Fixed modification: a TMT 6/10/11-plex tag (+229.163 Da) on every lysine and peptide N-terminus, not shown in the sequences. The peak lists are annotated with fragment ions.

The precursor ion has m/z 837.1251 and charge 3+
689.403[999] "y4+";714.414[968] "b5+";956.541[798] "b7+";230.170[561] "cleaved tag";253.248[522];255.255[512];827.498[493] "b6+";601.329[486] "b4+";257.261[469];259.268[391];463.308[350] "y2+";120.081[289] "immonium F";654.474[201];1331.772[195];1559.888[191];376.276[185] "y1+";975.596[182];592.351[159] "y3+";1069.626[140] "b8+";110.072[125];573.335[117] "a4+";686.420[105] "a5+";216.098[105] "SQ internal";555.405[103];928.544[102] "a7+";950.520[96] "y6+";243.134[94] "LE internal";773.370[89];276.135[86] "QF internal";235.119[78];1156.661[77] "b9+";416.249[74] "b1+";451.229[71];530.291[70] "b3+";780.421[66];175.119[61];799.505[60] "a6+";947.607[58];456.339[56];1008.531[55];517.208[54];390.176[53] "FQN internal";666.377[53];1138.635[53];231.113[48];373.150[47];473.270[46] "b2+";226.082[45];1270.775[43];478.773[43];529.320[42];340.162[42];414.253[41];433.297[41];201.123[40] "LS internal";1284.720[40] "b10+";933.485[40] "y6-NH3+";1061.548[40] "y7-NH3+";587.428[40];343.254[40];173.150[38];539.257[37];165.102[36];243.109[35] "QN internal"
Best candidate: WGGALLELSQFQNFPESK (confidence 99%)
Mods: only the fixed ones; Elemental formula: C111[13C]8H179N25[15N]2O32; Calculated monoisotopic mass: 2508.3419 Da; Share of listed intensity explained: 62%; Observed mass: 2508.353 Da; Residues whose order the peaks leave open: F11-Q12, N13-F14

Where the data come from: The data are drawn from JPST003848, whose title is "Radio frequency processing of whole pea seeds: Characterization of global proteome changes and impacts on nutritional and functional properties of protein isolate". The material is from Lathyrus oleraceus subsp. oleraceus. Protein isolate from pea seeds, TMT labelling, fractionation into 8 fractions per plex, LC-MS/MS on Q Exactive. Recorded for this sample: material: seed protein isolate. The digesting enzyme was trypsin. Acquired on Q Exactive.